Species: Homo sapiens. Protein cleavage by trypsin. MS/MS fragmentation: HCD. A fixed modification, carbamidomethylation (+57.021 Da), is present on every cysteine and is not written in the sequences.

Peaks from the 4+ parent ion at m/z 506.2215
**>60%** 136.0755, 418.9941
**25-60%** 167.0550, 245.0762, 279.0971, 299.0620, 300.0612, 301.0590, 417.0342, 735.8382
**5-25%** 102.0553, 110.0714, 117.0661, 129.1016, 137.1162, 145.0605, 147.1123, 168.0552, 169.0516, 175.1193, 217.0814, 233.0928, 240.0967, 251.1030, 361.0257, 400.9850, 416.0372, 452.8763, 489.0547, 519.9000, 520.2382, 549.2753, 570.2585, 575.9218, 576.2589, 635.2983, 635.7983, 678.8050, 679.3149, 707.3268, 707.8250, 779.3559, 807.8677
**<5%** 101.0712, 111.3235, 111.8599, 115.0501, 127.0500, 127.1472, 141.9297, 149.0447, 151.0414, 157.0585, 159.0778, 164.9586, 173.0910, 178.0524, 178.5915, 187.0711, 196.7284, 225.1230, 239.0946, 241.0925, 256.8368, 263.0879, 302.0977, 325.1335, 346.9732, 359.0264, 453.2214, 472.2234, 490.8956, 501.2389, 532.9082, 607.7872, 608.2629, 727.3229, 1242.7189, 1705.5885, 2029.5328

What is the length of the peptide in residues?
19 residues long.

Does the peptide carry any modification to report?
No, none.

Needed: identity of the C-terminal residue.
Arginine, i.e. R.

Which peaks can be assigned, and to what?
175.1193 is y1 +R; 549.2753 is y9²⁺; 635.2983 is y11²⁺ +GD; 678.8050 is y12²⁺ +S; 452.8763 is y12³⁺; 707.3268 is y13²⁺ +G; 735.8382 is y14²⁺ +G; 490.8956 is y14³⁺; 779.3559 is y15²⁺ +S; 519.9000 is y15³⁺; 807.8677 is y16²⁺ +G; 279.0971 is b2 +YD; 727.3229 is y14-NH3²⁺; 251.1030 is a2; 302.0977 is int DEG; 102.0553 is Imm-E; 110.0714 is Imm-H; 136.0755 is Imm-Y; 635.7983 is y11²⁺ iso1; 707.8250 is y13²⁺ iso1

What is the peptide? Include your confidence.
YDEGSGGSGDEGRDEAHKR
Posterior probability: 99%

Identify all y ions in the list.
y1, y9, y11, y12, y13, y14, y15 and y16.

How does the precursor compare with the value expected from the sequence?
The m/z should be 506.2190 in theory, so the error is +4.8 ppm.

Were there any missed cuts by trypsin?
2 found, after R13 and K18.

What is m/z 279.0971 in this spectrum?
You are looking at b2 at m/z 279.0971, which corresponds to the first 2 residues (YD), charge 1+.